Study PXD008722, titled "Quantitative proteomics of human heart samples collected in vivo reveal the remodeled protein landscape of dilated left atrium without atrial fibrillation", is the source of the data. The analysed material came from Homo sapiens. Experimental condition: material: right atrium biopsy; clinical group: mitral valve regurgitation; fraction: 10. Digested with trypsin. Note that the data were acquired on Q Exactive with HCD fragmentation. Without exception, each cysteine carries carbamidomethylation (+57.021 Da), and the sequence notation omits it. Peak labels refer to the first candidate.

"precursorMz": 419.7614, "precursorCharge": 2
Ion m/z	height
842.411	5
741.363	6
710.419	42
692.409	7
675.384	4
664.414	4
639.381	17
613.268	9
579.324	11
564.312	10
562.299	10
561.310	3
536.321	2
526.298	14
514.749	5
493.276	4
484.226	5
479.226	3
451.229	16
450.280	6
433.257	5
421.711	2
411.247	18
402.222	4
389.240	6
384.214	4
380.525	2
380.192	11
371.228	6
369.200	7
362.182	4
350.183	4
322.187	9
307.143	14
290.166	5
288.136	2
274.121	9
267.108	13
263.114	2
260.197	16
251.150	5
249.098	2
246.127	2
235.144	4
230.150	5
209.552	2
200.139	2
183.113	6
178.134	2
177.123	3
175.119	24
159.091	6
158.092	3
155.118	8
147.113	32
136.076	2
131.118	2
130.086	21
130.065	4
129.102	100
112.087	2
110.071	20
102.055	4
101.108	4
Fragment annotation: 147.113: y1 +K, 260.197: y2 +L, 389.240: y3 +E, 526.298: y4 +H, 639.381: y5 +L, 710.419: y6 +A, 200.139: b2 +KA, 450.280: b4 +LH, 579.324: b5 +E, 290.166: b5++, 692.409: b6 +L, 129.102: y1-H2O, 130.086: y1-NH3, 371.228: y3-H2O, 183.113: b2-NH3, 433.257: b4-NH3, 561.310: b5-H2O, 562.299: b5-NH3, 675.384: b6-NH3, 101.108: a1, 664.414: a6, 411.247: precursor-NH3++, 249.098: internal-HE-H2O, 251.150: internal-LH, 267.108: internal-HE, 322.187: internal-ALH, 362.182: internal-LHE-H2O, 380.192: internal-LHE, 451.229: internal-ALHE, 493.276: internal-LHEL, 102.055: imm(E), 110.071: imm(H)
Putative peptide: KALHELK
Conf.: very high, 99%
Mods: none
Chemical formula: C38H67N11O10
Theoretical neutral mass: 837.5072 Da
Precursor error: +1.2 ppm
Explained intensity: 72%
Protein: Complex I assembly factor TIMMDC1, mitochondrial (TIMMDC1, Q9NPL8)
Order not shown by the fragments: none